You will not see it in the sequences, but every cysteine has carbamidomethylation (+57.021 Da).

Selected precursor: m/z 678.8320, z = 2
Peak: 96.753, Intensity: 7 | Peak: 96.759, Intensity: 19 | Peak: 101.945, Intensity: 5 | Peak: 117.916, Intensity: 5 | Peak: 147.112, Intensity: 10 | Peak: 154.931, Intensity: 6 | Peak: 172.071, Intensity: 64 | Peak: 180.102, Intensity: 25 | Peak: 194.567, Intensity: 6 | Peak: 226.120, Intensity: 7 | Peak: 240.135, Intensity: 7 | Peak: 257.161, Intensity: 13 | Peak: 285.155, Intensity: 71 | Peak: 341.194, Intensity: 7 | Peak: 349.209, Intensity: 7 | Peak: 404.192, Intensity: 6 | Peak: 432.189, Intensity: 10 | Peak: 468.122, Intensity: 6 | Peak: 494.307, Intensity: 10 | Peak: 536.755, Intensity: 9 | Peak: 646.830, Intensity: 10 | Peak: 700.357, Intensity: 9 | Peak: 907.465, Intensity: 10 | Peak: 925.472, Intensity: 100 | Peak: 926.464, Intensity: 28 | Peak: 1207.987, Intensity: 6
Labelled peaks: 147.112 [y1+] | 172.071 [b2+] | 226.120 [int. PQ] | 257.161 [a3+] | 285.155 [b3+] | 349.209 [y3+] | 432.189 [b4+] | 536.755 [y9++] | 646.830 [precursor-CH4SO++] | 700.357 [y6+] | 907.465 [y8-H2O+] | 925.472 [y8+]
Sequences that fit:
1) GNIM[Oxidation]PQVDHTTK (99%)
Chemical formula: C56H93N17O20S
Explained intensity: 69%
Cleavages seen: 6 of 11
Observed mass: 1355.649 Da
Order taken from the database: G1-N2, P5-Q6, V7-H9

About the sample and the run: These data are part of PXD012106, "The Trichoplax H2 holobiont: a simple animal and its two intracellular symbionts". Derived from Trichoplax sp. H2. The sample: material: whole animals. Digested with trypsin. For these measurements the instrument was Q Exactive and fragmentation was done by HCD.